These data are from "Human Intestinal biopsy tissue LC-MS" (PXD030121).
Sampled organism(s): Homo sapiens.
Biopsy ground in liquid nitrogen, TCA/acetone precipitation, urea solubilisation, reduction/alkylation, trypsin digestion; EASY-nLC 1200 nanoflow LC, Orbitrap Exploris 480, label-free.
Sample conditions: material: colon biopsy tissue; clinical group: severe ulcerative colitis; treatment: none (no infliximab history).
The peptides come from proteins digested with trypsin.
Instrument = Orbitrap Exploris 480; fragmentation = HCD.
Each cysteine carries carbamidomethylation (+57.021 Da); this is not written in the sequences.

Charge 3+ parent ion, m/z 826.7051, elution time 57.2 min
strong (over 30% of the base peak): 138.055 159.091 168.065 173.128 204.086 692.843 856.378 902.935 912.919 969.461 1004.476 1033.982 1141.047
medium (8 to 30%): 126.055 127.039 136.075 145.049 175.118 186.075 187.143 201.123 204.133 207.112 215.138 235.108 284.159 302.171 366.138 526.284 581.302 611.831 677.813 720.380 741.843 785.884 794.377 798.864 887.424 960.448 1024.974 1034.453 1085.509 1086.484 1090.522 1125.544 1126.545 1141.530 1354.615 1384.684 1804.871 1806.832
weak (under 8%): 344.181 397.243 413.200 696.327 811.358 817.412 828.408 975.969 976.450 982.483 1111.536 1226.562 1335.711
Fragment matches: y(1) +R at 175.118, b(2) +AY at 235.108, b(8) at 982.483, a(2) at 207.112, oxonium HexNAc fragment at 138.055, oxonium HexNAc-2H2O at 168.065, oxonium HexNAc-H2O at 186.075, oxonium HexNAc at 204.086, oxonium HexHexNAc at 366.138, Y1^2 at 902.935, Y1+Fuc^2 at 975.969, Y2^2 at 1004.476, Y3^2 at 1085.509, Y1 at 1804.871, Imm-Y at 136.075, Imm-W at 159.091
Candidate: AYWPDVIHSFPN(+876.32)R, 90%
Modifications: an N-glycan of composition HexNAc2Hex2Fuc1 on N12 | Chemical formula: C110H160N22O43 | Share of listed intensity explained: 39% | Observed mass: 2477.093 Da | Order taken from the database: A1-Y2, W3-H8, S9-N12